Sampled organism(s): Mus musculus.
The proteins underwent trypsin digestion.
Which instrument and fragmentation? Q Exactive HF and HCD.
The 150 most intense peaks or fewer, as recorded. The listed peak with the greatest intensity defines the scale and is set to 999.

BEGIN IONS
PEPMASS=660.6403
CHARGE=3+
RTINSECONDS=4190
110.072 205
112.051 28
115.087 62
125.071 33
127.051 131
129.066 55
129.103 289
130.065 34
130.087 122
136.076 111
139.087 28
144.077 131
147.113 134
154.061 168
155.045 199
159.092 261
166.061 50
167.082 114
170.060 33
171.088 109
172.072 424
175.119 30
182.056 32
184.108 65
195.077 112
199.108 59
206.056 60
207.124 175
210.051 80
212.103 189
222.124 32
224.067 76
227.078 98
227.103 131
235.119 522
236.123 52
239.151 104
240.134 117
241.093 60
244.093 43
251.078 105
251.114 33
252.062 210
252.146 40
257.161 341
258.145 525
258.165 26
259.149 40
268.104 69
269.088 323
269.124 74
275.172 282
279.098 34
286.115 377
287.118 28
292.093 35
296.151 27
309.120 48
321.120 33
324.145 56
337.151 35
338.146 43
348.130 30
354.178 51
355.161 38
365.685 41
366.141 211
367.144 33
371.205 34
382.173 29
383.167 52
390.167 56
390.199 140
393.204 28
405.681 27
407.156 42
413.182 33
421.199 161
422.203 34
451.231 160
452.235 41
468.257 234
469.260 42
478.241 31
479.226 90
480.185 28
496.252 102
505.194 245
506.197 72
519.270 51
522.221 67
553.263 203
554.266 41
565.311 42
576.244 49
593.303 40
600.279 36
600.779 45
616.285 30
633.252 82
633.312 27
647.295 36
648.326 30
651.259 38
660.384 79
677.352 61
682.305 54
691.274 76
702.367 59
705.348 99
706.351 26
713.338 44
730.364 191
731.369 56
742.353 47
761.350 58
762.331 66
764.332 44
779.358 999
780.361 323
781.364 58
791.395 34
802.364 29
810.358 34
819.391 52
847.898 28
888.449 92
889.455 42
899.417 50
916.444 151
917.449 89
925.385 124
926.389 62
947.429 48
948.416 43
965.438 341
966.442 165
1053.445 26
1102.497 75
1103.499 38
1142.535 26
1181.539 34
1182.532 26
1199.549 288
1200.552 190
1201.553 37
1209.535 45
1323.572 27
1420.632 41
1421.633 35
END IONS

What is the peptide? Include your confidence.
NGNPNGGGLPHWPEYDQK 99%

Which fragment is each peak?
- 110.07: imm. H
- 129.10: y1-H2O+
- 130.09: y1-NH3+
- 136.08: imm. Y
- 144.08: a2+
- 147.11: y1+
- 154.06: b2-H2O+
- 155.05: b2-NH3+
- 159.09: imm. W
- 172.07: b2+
- 184.11: int NP-CO
- 199.11: int PE-CO
- 207.12: int PH-CO
- 212.10: int NP
- 227.10: int PE
- 235.12: int PH
- 236.12: int PH iso1
- 244.09: int DQ
- 257.16: y2-H2O+
- 258.15: y2-NH3+
- 258.17: y2-H2O+ iso1
- 259.15: y2-NH3+ iso1
- 268.10: b3-H2O+
- 269.09: b3-NH3+
- 269.12: int GNP
- 275.17: y2+
- 279.10: int YD
- 286.12: b3+
- 287.12: b3+ iso1
- 296.15: int HW-CO
- 324.15: int HW
- 366.14: b4-NH3+
- 367.14: b4-NH3+ iso1
- 383.17: b4+
- 390.17: int PEY
- 390.20: y3+
- 407.16: int YDQ
- 413.18: int WPE
- 421.20: int PHW
- 422.20: int PHW iso1
- 480.19: b5-NH3+
- 496.25: int PNGGGL
- 505.19: int PEYD
- 506.20: int PEYD iso1
- 553.26: y4+
- 554.27: y4+ iso1
- 576.24: int WPEY
- 600.28: y9++
- 600.78: y9++ iso1
- 633.25: int PEYDQ
- 647.30: int PHWPE
- 682.31: y5+
- 742.35: y13++
- 761.35: y6-H2O+
- 762.33: y6-NH3+
- 764.33: b9-NH3+
- 779.36: y6+
- 780.36: y6+ iso1
- 781.36: y6+ iso2
- 810.36: int PHWPEY
- 847.90: y15++
- 947.43: y7-H2O+
- 948.42: y7-NH3+
- 965.44: y7+
- 966.44: y7+ iso1
- 1102.50: y8+
- 1103.50: y8+ iso1
- 1181.54: y9-H2O+
- 1182.53: y9-H2O+ iso1
- 1199.55: y9+
- 1200.55: y9+ iso1
- 1201.55: y9+ iso2

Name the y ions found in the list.
y1, y2, y3, y4, y5, y6, y7, y8, y9, y13 and y15.

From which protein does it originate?
Carboxylesterase 1D (Ces1d, Q8VCT4), residues 504 to 521.